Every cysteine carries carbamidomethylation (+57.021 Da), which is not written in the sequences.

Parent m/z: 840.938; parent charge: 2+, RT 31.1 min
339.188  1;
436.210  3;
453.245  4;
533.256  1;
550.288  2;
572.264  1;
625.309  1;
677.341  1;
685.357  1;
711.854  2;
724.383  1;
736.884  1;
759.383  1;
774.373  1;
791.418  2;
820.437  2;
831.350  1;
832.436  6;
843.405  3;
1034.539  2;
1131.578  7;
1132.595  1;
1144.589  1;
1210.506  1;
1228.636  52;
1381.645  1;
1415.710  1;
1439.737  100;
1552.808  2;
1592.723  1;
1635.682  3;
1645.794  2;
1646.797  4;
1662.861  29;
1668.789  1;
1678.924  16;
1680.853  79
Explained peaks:
b4: 453.25
b5: 550.29
y14-NH3²⁺: 711.85
b8-NH3: 774.37
b8: 791.42
precursor-NH3²⁺: 832.44
y10: 1034.54
y11: 1131.58
y12: 1228.64
y14: 1439.74
y15: 1552.81
Best candidate: QLPNPPGSVNNFLAGR - probable, 90%
Matched intensity: 53% | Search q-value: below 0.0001 | Source protein: WSC domain-containing protein (PDIGIT_LOCUS10898, A0A9W4UP33) | Position in protein: 815-830 | Organism: Periconia digitata | Precursor neutral mass: 1679.861 Da

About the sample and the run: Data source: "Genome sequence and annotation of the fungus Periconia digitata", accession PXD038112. The sample analysed here came from Periconia digitata. Sample conditions: strain: Y3 (CNCM I-4278); material: mycelium. Proteolytic enzyme: trypsin. Mass spectrometer used: timsTOF Pro.